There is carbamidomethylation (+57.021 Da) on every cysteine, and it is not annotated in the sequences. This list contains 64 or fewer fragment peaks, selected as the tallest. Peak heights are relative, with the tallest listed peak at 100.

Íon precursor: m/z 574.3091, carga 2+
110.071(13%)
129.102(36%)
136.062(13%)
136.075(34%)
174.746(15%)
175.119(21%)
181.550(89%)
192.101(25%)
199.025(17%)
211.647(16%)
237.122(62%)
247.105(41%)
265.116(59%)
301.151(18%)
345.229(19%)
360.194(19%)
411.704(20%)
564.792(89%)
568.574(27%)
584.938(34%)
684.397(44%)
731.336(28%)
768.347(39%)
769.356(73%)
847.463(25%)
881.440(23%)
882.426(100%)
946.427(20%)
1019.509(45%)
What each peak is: 136.075 -> imm Y | 175.119 -> y1+ | 301.151 -> b3+ | 345.229 -> y3+ | 684.397 -> y6+ | 847.463 -> y7+ | 1019.509 -> y9+
Proposed sequence: KGDYPLEAVR
Posterior probability: 0.99
Lower-ranked matches: none in contention
Modified residues: none | Share of listed intensity explained: 19% | Bonds covered: 5 of 9 | From protein: Pyruvate kinase PKM (Pkm, P52480) | Residues: 367-376 | Organism: Mus musculus | Cleavage: one end was not made by the enzyme | Order not fixed by the main ion series: G2-D3, P5-E7, A8-V9

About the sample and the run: Species: Mus musculus. Sample details: strain: immortalized bone-marrow-derived macrophages (iBMDM); material: cells; genotype: AOAH knockout; treatment: Pam3CSK4 priming then transfected Kdo2-lipid A (double stimulation); time: 6 h priming then 24 h transfection. Proteins were subjected to digestion with trypsin. Spectra from LTQ Orbitrap Elite, fragmentation method HCD.